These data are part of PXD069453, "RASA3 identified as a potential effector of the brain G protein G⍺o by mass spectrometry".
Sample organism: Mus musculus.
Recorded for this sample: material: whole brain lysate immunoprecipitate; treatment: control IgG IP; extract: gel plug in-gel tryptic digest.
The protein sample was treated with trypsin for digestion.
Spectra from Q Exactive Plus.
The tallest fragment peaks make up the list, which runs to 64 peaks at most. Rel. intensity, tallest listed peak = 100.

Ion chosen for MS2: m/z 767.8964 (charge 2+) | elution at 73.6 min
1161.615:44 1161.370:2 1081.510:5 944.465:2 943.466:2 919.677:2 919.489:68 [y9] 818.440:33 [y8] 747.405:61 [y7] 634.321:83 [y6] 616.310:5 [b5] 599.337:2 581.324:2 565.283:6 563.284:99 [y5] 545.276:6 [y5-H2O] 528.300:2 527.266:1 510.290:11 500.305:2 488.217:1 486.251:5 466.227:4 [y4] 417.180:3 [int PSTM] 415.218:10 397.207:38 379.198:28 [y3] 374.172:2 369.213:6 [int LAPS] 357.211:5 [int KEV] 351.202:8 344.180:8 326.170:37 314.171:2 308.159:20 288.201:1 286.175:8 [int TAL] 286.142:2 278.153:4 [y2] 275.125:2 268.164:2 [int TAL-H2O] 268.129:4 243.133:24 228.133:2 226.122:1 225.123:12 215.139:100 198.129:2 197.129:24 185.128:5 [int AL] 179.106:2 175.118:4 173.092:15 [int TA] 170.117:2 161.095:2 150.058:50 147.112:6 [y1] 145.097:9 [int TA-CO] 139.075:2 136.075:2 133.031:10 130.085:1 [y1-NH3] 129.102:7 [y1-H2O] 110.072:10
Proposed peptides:
  MQKEVTALAPSTMK (confidence 0.90)
PTMs: none | Formula: C65H115N17O21S2 | Precursor mass error: -7.3 ppm | Share of listed intensity explained: 49% | Cleavages seen: 9 of 13 | Precursor neutral mass: 1533.778 Da